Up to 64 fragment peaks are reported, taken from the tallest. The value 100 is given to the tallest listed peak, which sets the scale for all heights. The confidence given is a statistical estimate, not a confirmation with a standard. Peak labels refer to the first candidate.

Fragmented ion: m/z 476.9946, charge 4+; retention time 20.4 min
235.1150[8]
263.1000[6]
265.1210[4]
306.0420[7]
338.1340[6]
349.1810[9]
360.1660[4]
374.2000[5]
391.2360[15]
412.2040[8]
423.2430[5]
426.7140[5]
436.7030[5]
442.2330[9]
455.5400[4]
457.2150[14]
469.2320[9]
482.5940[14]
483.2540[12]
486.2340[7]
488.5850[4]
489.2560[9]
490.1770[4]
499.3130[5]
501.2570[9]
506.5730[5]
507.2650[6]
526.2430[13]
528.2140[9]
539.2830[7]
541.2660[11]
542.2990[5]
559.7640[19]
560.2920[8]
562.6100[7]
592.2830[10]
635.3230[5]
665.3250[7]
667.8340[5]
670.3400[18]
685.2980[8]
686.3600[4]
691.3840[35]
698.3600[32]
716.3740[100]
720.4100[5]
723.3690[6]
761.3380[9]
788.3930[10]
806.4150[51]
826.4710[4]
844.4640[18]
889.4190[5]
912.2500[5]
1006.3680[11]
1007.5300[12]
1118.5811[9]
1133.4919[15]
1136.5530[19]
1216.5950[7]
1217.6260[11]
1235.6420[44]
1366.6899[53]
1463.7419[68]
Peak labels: 442.2330 b4+ | 457.2150 EPMV internal | 488.5850 y12+++ | 539.2830 b5+ | 635.3230 b11-NH3++ | 698.3600 y6-H2O+ | 716.3740 y6+ | 723.3690 y12-H2O++ | 788.3930 y13-NH3++ | 826.4710 y7-H2O+ | 844.4640 y7+ | 1007.5300 y8+ | 1118.5811 y9-H2O+ | 1217.6260 y10-H2O+ | 1235.6420 y10+ | 1366.6899 y11+ | 1463.7419 y12+
Putative peptide: ALQEPMVEYKPSFHTK
Assignment confidence: 90%
Mods: none
Molecular formula: C87H133N21O25S
Monoisotopic mass: 1903.9502 Da
Error: -0.5 ppm
Share of listed intensity explained: 47%
Cleavages seen: 6 of 15
Observed mass: 1903.949 Da
Order not shown by the fragments: A1-E4, V7-E8, P11-K16

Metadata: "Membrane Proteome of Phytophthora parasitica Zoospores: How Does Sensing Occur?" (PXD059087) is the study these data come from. The analysed material came from Phytophthora nicotianae. The study asks which membrane proteins of Phytophthora parasitica zoospores could mediate environmental sensing, and whether they are polarized between flagella and cell body. Flagella and cell bodies were separated by vortexing, enriched for membrane proteins, gel-fractionated into bands and analysed by label-free LC-MS/MS in four biological replicates per fraction. Recorded for this sample: material: zoospore flagella membrane fraction; time: zoospore stage; medium: V8 liquid medium, then 2% water agar for 7 days, zoospores released in water; extract: membrane-enriched (Mem-PER), SDS-PAGE gel band in-gel tryptic digest. Cleavage enzyme: trypsin. What were the spectra measured on? timsTOF Pro.